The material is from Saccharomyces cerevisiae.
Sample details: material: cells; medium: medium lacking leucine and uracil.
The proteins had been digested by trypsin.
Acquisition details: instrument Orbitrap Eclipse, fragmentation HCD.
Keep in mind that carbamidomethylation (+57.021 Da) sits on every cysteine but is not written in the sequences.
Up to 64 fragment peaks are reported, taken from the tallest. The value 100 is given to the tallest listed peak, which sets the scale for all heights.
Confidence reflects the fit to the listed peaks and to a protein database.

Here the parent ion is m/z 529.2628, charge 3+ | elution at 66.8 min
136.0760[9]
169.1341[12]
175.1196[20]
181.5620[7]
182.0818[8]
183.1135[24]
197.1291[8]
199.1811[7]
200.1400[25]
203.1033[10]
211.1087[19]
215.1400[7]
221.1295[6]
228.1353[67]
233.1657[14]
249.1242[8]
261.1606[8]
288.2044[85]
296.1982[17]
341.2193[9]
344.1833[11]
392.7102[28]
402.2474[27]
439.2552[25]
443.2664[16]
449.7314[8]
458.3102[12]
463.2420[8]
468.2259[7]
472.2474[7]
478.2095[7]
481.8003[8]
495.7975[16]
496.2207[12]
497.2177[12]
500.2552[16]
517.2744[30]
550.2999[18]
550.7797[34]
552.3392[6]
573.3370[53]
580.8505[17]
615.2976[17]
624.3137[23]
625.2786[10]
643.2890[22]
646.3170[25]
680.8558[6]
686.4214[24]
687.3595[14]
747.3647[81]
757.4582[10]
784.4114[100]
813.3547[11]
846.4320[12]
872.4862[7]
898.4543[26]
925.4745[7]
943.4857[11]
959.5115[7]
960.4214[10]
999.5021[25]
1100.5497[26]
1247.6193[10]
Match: YGFAGFPVTADGK[Succinyl]R, probability 40%
Precursor neutral mass: 1584.767 Da
Peaks accounted for: y1 175.1196 | y5 646.3170 | y6 747.3647 | y7 846.4320 | y8 943.4857 | y8++ 472.2474 | b5 496.2207 | b6 643.2890 | y8-H2O 925.4745 | y8-H2O++ 463.2420 | b5-H2O 478.2095 | b6-H2O 625.2786 | a5 468.2259 | a6 615.2976 | Imm-Y 136.0760